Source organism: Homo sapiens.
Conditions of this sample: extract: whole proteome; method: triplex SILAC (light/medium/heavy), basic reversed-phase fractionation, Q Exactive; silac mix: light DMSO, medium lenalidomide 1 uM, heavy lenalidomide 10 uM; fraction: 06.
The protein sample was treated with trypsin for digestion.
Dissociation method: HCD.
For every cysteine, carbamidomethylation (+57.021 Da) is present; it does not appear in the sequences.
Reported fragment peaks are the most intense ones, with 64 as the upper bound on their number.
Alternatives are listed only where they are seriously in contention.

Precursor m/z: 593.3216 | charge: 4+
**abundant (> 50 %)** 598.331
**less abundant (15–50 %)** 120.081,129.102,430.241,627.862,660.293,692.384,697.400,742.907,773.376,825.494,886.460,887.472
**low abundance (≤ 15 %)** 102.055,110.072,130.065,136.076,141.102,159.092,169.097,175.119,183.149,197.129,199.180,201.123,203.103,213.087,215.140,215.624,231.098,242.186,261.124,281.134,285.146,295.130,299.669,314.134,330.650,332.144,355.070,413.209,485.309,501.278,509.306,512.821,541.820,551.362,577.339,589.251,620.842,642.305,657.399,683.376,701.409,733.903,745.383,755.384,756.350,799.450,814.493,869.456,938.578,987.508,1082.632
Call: KNWCALITETAGSLKVPAPASR
Confidence: secure
Other contenders: none
Elemental formula: C104H172N30O31S
Calculated monoisotopic mass: 2369.2526 Da
Mass error: +2.0 ppm
Matched intensity: 75%
Source protein: Rho guanine nucleotide exchange factor 1 (ARHGEF1, Q92888)
Species: Homo sapiens
Neutral mass: 2369.257 Da
Stretches of unproven order: K1-C4, G12-S13, P19-S21
Explained peaks: y1 at 175.12, y4 at 430.24, y4++ at 215.62, y5 at 501.28, y6 at 598.33, y6++ at 299.67, y7 at 697.40, y8 at 825.49, y9 at 938.58, y11 at 1082.63, y11++ at 541.82, y12++ at 577.34, y13++ at 627.86, y14++ at 692.38, y15++ at 742.91, y16++ at 799.45, b4 at 589.25, b4++ at 295.13, b5 at 660.29, b5++ at 330.65, b6 at 773.38, b7 at 886.46, b8 at 987.51, y14-H2O++ at 683.38, y15-H2O++ at 733.90, b6-NH3 at 756.35, a6 at 745.38, int PA-CO at 141.10, int PA at 169.10, int VP at 197.13, int SL at 201.12, int TE-CO at 203.10, int TE-H2O at 213.09, int IT at 215.14, int TE at 231.10, int LK at 242.19, int TET-H2O at 314.13, int TET at 332.14, Imm-E at 102.06, Imm-W at 159.09